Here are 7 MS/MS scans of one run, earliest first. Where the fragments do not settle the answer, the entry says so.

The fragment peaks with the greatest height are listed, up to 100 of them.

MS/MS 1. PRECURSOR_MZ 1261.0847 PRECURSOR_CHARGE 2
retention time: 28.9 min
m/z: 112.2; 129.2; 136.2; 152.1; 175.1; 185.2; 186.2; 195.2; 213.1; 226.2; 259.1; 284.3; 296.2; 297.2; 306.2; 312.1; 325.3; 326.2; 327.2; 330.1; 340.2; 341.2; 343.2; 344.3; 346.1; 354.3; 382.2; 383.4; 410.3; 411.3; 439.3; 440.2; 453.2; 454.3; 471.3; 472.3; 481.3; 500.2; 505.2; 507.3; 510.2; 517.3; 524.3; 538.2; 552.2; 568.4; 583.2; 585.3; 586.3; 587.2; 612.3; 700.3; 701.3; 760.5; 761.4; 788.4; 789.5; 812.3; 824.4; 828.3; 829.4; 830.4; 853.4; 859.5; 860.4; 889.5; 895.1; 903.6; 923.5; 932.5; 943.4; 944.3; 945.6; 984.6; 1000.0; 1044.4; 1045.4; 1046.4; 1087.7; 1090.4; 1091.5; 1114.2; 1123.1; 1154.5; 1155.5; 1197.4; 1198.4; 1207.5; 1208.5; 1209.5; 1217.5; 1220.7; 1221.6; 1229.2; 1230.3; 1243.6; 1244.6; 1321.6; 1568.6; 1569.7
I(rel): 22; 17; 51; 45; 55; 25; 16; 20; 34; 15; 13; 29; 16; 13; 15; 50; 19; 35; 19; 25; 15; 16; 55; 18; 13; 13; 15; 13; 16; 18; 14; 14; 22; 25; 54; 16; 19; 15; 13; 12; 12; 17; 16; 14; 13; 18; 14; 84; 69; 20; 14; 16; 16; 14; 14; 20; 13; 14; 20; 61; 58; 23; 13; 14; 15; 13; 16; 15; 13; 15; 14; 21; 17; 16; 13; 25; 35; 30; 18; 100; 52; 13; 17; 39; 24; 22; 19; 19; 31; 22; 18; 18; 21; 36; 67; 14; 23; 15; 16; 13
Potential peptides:
* LVAM[Oxidation]GGIGHTSC[Carbamidomethyl]LYTDQDN[Deamidated]QPAR - 75%
* LVAM[Oxidation]GGIGHTSC[Carbamidomethyl]LYTDQDNQPAR as its M+1 isotope - 10%
* LVAM[Oxidation]GGIGHTSC[Carbamidomethyl]LYTDQ[Deamidated]DNQPAR - 5%
* LVAM[Oxidation]GGIGHTSC[Carbamidomethyl]LYTDQDNQ[Deamidated]PAR - 5%
Source protein: Bifunctional aldehyde-alcohol dehydrogenase AdhE (adhE, P0A9Q8)
Annotation (best match):
136.2	immonium Y
175.1	y1
185.2	a2
195.2	b2-H2O
213.1	b2
284.3	b3
325.3	y3-H2O
326.2	y3-NH3
343.2	y3
453.2	y4-H2O
454.3	y4-NH3
471.3	y4
472.3	y4 isotope
517.3	a6
568.4	y5-H2O
701.3	y6
824.4	a9
932.5	y16++
944.3	y8
1045.4	y9
1090.4	b20++
1208.5	y10
1209.5	y10 isotope
1321.6	y11
1568.6	y13
1569.7	y13 isotope

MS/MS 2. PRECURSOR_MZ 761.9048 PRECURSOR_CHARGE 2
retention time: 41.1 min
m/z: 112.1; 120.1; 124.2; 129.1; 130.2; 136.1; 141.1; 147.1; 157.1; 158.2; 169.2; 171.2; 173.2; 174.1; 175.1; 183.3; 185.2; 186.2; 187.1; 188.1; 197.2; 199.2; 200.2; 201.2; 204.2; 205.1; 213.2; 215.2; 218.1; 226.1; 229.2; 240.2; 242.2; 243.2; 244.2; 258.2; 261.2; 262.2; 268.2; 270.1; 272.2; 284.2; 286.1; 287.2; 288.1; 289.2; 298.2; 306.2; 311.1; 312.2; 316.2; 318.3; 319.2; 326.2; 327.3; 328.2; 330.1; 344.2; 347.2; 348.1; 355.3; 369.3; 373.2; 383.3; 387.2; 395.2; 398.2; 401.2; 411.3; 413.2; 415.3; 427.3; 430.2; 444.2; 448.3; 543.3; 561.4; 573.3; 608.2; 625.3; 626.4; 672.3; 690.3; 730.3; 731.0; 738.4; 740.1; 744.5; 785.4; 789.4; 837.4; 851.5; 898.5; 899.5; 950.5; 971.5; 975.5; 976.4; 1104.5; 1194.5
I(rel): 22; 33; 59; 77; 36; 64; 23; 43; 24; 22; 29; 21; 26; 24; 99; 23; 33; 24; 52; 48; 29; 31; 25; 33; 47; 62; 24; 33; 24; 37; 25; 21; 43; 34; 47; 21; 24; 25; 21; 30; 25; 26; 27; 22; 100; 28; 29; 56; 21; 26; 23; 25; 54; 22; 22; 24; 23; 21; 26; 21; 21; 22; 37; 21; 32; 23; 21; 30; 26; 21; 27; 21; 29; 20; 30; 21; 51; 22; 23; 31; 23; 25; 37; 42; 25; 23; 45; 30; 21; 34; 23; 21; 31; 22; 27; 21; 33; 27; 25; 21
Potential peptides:
* TARDEVILPYW[Trp->Kynurenin]R - 40%
Annotation:
136.1	immonium Y
157.1	y1-H2O
173.2	b2
175.1	y1
311.1	b3-H2O
312.2	b3-NH3
347.2	y2-H2O
427.3	b4-NH3
444.2	b4
573.3	b5
608.2	y4-NH3
625.3	y4
672.3	b6
738.4	y5
785.4	b7
851.5	y6
898.5	b8
899.5	b8 isotope
950.5	y7
1194.5	y9

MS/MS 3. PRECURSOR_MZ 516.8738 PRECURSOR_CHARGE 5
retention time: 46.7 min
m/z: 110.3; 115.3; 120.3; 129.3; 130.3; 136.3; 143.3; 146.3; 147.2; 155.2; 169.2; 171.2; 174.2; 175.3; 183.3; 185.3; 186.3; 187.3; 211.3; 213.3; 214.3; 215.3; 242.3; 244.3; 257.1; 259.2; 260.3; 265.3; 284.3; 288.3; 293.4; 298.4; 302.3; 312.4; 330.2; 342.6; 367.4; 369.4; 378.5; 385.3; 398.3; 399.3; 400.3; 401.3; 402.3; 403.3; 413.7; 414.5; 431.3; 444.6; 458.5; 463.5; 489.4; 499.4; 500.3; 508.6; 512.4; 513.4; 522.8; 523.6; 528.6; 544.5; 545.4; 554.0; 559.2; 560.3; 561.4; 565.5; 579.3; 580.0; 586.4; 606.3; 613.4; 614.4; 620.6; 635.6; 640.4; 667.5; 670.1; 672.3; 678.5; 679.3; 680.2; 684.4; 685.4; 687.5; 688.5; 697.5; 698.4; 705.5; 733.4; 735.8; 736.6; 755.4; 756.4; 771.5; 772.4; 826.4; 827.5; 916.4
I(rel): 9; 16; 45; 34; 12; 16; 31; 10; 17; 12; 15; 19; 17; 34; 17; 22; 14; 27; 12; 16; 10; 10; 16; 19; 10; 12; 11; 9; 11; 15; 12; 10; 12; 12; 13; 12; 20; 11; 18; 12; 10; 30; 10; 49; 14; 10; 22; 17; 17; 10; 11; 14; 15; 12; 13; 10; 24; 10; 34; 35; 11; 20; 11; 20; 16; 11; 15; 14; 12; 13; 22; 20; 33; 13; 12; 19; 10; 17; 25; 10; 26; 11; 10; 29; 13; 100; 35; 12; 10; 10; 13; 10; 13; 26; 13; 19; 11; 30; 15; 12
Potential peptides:
* YELHHHVQITDPAIVAAATLSHR as its M+1 isotope - 90%
Bonds covered: 12 of 22 | Source protein: Chaperone protein ClpB (clpB, P63285) | Order not shown by the fragments: Y1-V7, I9-D11, P12-A13, I14-V15
Annotation:
175.3	y1
312.4	y2
399.3	y3
400.3	y3 isotope
512.4	y4
522.8	b8++
613.4	y5
614.4	y5 isotope
684.4	y6
685.4	y6 isotope
687.5	b11++
755.4	y7
756.4	y7 isotope
771.5	b13++
826.4	y8
827.5	y8 isotope
916.4	b7

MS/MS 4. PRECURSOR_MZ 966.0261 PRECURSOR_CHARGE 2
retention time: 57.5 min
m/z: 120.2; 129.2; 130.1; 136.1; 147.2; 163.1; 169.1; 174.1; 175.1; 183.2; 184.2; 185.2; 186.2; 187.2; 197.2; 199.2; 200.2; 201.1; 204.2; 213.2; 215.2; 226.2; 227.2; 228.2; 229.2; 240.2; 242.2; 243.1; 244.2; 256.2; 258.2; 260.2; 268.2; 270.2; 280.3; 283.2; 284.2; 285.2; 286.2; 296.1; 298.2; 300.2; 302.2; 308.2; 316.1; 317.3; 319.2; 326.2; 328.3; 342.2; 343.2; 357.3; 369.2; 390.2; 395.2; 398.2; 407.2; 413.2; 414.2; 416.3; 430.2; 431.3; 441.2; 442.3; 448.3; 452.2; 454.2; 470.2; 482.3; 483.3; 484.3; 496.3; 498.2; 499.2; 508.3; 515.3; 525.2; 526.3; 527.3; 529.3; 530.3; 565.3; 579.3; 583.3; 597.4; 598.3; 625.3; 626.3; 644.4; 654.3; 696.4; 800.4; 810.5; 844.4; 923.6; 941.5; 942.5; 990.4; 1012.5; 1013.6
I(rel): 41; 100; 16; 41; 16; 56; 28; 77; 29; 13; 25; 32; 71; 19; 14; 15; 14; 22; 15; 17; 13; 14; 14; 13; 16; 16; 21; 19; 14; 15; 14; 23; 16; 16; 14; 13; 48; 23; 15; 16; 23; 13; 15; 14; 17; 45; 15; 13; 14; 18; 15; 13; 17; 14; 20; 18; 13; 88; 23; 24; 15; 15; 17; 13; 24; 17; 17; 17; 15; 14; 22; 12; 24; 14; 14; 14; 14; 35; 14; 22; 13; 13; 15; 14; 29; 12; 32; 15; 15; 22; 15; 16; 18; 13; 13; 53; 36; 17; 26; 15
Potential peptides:
* W[Trp->Kynurenin]KEGEATLAPSLDLVGKI - 85%
Bonds covered: 9 of 17 | Source protein: Alkyl hydroperoxide reductase C (ahpC, P0AE10) | Order not shown by the fragments: W1-K2, G4-L8, P10-L12, K17-I18
Annotation:
163.1	a1
242.2	y2-H2O
260.2	y2
300.2	y3-NH3
302.2	b2-NH3
317.3	y3
319.2	b2
416.3	y4
430.2	b3-H2O
448.3	b3
529.3	y5
644.4	y6
941.5	y9
942.5	y9 isotope
990.4	b9
1012.5	y10
1013.6	y10 isotope

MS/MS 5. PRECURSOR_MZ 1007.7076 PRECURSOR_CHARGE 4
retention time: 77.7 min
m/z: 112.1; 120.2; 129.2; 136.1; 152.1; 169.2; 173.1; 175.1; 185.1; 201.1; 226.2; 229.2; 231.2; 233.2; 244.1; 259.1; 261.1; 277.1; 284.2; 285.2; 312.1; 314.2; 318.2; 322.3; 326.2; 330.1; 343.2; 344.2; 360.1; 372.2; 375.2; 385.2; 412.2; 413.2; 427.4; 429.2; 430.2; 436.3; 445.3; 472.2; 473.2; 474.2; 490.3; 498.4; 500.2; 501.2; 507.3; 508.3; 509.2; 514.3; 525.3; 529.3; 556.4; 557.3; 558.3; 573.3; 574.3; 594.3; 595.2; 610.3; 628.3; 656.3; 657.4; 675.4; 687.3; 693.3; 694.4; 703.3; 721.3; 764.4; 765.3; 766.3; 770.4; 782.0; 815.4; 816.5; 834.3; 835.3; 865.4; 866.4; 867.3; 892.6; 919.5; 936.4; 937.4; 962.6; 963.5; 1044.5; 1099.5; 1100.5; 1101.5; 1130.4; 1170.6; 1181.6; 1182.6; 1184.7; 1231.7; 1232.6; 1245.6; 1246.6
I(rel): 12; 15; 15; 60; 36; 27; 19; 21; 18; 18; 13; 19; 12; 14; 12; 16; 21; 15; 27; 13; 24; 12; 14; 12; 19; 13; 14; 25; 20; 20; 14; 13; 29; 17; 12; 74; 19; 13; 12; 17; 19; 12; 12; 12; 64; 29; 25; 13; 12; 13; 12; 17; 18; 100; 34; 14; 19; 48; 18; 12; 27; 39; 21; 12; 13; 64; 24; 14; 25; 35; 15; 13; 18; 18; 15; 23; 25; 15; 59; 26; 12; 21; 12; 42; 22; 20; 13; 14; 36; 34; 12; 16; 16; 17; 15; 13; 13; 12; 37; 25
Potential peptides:
* LDDTSSEFN[Deamidated]TQRVEC[Carbamidomethyl]LELDNLM[Oxidation]ETAYATAVSANFR - 40%
* LDDTSSEFNTQRVEC[Carbamidomethyl]LELDN[Deamidated]LM[Oxidation]ETAYATAVSANFR - 20%
* LDDTSSEFNTQ[Deamidated]RVEC[Carbamidomethyl]LELDNLM[Oxidation]ETAYATAVSANFR - 15%
Annotation (best match):
120.2	immonium F
136.1	immonium Y
175.1	y1
201.1	a2
322.3	y2
344.2	b3
436.3	y3
445.3	b4
490.3	y4-NH3
507.3	y4
594.3	y5
595.2	y5 isotope
693.3	y6
694.4	y6 isotope
764.4	y7
765.3	y7 isotope
865.4	y8
866.4	y8 isotope
919.5	y9-NH3
936.4	y9
937.4	y9 isotope
1099.5	y10
1170.6	y11
1184.7	b20++

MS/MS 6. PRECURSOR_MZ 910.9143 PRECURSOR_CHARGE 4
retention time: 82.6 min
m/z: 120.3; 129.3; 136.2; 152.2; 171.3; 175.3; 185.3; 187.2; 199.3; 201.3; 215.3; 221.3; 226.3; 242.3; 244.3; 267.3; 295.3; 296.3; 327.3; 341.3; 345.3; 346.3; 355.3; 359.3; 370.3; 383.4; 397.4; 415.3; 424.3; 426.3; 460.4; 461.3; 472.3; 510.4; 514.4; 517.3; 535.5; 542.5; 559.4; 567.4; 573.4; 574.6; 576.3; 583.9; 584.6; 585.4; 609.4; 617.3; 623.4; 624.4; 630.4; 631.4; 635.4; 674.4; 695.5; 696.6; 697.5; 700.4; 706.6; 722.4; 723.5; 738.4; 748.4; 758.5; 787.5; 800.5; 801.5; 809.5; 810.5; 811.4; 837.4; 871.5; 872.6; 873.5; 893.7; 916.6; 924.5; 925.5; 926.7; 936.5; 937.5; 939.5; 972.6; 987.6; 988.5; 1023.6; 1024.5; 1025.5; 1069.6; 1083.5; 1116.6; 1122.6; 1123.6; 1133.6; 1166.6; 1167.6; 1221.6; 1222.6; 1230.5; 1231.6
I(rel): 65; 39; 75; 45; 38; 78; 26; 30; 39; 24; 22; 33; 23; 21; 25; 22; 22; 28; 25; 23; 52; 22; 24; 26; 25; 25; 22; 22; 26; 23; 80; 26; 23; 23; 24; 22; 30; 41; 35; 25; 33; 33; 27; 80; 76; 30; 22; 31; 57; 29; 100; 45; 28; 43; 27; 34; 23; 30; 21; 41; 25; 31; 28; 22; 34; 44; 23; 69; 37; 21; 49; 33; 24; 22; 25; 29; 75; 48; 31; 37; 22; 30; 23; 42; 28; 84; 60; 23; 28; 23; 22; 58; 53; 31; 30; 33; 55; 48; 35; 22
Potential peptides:
* DAGDDEAM[Oxidation]FYDEDYVTALEHGLPPTAGLGIGIDR as its M+1 isotope - 98%
Bonds covered: 15 of 33 | Source protein: Lysine--tRNA ligase (lysS, Q8XD57) | Order not shown by the fragments: D1-A2, D5-A7, M8-Y10, D11-E12, D13-L22, G27-L28, G31-D33
Annotation:
120.3	immonium F
136.2	immonium Y
175.3	y1
187.2	b2
244.3	b3
359.3	b4
460.4	y4
461.3	y4 isotope
535.5	y11++
573.4	y5
630.4	y6
631.4	y6 isotope
674.4	b7
800.5	y8
801.5	y8 isotope
837.4	y24+++
871.5	y9
872.6	y9 isotope
972.6	y10
1069.6	y11
1133.6	y22++
1166.6	y12

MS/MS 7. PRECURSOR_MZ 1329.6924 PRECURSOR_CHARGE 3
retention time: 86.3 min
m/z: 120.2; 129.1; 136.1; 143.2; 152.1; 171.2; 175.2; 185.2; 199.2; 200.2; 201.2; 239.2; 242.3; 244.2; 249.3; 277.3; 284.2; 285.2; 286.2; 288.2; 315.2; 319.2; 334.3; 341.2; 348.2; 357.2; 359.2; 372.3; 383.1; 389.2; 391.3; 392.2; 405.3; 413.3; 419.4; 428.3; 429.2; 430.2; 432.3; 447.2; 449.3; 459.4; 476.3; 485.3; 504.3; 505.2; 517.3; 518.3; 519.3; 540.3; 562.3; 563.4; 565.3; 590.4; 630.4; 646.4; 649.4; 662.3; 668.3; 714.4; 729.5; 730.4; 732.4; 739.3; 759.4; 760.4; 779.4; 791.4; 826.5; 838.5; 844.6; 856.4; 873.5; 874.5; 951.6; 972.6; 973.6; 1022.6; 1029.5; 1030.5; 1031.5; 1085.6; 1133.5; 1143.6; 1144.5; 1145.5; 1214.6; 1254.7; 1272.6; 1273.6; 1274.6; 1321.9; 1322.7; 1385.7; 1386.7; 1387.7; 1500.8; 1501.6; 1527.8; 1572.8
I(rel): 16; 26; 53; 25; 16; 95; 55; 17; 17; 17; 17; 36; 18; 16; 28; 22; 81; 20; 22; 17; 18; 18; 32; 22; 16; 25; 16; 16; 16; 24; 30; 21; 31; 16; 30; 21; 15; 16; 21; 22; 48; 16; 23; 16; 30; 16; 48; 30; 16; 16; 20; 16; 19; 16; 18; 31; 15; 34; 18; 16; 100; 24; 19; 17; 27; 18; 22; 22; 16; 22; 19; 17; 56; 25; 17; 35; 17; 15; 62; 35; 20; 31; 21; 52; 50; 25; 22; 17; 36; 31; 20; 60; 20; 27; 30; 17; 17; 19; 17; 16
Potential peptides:
* VALYGIDYLM[Oxidation]KDKLAQFTSLQADLENGVNLEQTIR as its M+1 isotope - 70%
* VALYGIDYLM[Oxidation]KDKLAQFTSLQADLEN[Deamidated]GVNLEQTIR - 20%
Source protein: Formate acetyltransferase 1 (pflB, P09373)
Annotation (best match):
120.2	immonium F
136.1	immonium Y
143.2	a2
171.2	b2
175.2	y1
284.2	b3
288.2	y2
389.2	y3
447.2	b4
476.3	a5
504.3	b5
517.3	y4
646.4	y5
714.4	b7-H2O
732.4	b7
759.4	y6
873.5	y7
874.5	y7 isotope
972.6	y8
973.6	y8 isotope
1029.5	y9
1030.5	y9 isotope
1085.6	y28+++
1143.6	y10
1254.7	y11-H2O
1272.6	y11
1273.6	y11 isotope
1385.7	y12
1500.8	y13
1501.6	y13 isotope

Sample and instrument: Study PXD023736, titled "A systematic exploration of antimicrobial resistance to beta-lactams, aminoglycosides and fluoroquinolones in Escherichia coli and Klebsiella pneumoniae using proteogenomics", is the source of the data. Organism(s): Escherichia coli. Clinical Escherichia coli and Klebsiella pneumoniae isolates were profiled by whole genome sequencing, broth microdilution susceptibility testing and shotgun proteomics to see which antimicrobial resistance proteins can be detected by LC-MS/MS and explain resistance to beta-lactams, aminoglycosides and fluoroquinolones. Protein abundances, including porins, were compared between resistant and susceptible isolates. Peptides were generated by digestion with trypsin. Recorded with HCD fragmentation (instrument: Orbitrap Fusion Lumos). Fragment tolerance: 0.5 m/z.